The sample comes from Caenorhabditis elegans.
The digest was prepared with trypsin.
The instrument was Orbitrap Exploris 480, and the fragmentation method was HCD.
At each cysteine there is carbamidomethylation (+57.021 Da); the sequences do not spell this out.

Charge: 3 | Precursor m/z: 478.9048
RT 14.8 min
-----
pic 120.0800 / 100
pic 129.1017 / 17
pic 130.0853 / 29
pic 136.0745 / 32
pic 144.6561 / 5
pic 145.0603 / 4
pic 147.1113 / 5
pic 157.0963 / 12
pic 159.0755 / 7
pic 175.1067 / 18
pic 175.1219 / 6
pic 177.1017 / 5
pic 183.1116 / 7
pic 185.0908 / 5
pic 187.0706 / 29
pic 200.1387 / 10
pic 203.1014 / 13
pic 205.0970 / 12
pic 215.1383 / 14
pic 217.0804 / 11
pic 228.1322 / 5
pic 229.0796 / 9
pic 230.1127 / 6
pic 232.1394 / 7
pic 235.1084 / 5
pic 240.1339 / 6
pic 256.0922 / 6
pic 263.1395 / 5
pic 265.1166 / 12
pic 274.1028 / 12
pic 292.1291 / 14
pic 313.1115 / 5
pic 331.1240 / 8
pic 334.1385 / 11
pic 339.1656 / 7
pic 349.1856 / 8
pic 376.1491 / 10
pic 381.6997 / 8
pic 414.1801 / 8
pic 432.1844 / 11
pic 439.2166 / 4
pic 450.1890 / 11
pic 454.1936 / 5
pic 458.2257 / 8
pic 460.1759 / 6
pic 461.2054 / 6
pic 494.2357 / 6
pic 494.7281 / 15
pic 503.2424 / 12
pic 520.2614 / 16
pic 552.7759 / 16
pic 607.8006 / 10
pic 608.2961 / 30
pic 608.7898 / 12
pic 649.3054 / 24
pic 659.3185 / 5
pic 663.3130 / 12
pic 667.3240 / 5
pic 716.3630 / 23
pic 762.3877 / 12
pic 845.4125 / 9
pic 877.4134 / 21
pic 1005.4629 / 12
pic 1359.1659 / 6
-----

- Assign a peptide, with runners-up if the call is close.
  TTQVQDIEGCKR
Estimated confidence: 99%
Runners-up: -

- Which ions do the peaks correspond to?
  608.30 y10-NH3^2 | 649.31 y5 | 877.41 y7 | 175.11 a2 | 520.26 y4 | 552.78 y9^2 | 494.73 y8-NH3^2 | 203.10 b2 | 503.24 y8^2 | 762.39 y6 | 1005.46 y8 | 607.80 y10-H2O^2 | 381.70 y6^2 | 175.12 y1 | 494.24 y8-H2O^2 | 667.32 y11^2 | 185.09 b2-H2O | 439.22 y7^2

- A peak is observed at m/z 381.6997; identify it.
  That's y6^2 at m/z 381.6997, in other words the last 6 residues (IEGCKR), charge 2+.

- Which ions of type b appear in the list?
  b2.

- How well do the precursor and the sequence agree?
  Since the calculated m/z is 478.9050, the error works out to -0.5 ppm.